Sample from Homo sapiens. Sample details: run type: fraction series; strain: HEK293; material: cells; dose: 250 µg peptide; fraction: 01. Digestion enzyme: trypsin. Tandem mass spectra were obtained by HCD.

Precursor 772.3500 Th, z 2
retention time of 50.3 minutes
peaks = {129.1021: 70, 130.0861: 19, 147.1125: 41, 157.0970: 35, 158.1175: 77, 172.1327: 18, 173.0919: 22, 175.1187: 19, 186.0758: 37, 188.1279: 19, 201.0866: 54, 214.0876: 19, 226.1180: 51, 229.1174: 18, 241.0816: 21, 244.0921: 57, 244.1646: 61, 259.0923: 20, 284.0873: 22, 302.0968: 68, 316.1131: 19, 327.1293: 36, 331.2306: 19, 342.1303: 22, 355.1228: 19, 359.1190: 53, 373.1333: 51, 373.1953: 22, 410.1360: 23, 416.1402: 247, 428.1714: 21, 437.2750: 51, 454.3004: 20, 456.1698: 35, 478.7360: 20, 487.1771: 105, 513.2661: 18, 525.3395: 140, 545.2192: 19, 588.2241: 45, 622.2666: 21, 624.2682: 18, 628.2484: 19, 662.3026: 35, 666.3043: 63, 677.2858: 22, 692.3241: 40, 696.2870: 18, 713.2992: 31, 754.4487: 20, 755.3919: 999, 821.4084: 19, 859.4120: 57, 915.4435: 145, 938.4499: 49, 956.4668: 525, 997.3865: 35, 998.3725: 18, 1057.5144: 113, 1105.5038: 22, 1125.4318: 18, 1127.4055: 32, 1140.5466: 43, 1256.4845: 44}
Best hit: [Carbamyl]-AEDGATPSPSNETPK - good, 90%
Mods: carbamylation on the N-terminus; Theoretical neutral mass: 1542.6798 Da; Mass error: +3.7 ppm; Explained intensity: 39%; Bonds covered: 8 of 14; Protein match: Myristoylated alanine-rich C-kinase substrate (MARCKS, P29966); Taxon: Homo sapiens; Neutral mass: 1542.685 Da
Peak labels:
- 129.1021: y1-H2O
- 130.0861: y1-NH3
- 147.1125: y1
- 244.0921: b2
- 244.1646: y2
- 284.0873: internal EDG-H2O
- 302.0968: internal EDG
- 359.1190: b3
- 373.1333: internal EDGA
- 416.1402: b4
- 478.7360: y9²⁺
- 487.1771: b5
- 588.2241: b6
- 859.4120: y8
- 938.4499: y9-H2O
- 956.4668: y9
- 1057.5144: y10